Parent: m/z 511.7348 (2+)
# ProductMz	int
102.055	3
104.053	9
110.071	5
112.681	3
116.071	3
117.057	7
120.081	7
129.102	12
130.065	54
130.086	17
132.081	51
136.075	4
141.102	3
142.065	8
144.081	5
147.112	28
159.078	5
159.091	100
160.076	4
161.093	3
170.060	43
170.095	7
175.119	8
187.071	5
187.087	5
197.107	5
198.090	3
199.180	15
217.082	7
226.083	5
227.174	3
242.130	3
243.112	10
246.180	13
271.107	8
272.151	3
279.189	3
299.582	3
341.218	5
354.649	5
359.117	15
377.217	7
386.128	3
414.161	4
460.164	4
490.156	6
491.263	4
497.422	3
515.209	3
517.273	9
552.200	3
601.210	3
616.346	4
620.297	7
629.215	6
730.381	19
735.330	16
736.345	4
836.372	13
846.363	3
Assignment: WTDENMVK
Confidence: 0.99
Competing matches: none
Error: +1.1 ppm
Matched intensity: 41%
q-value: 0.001
Measured neutral mass: 1021.455 Da
Explained peaks: 159.091 (imm. W), 147.112 (y1), 130.086 (y1-NH3), 735.330 (y6), 359.117 (int DEN), 836.372 (y7), 246.180 (y2), 129.102 (y1-H2O), 104.053 (imm. M), 377.217 (y3), 620.297 (y5), 629.215 (b5-NH3), 490.156 (int DENM), 491.263 (y4), 460.164 (int TDEN), 102.055 (imm. E)

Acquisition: Digest: trypsin. MS instrument: Q Exactive. Processing: isotope clusters collapsed and converted to charge 1; other peaks left as measured.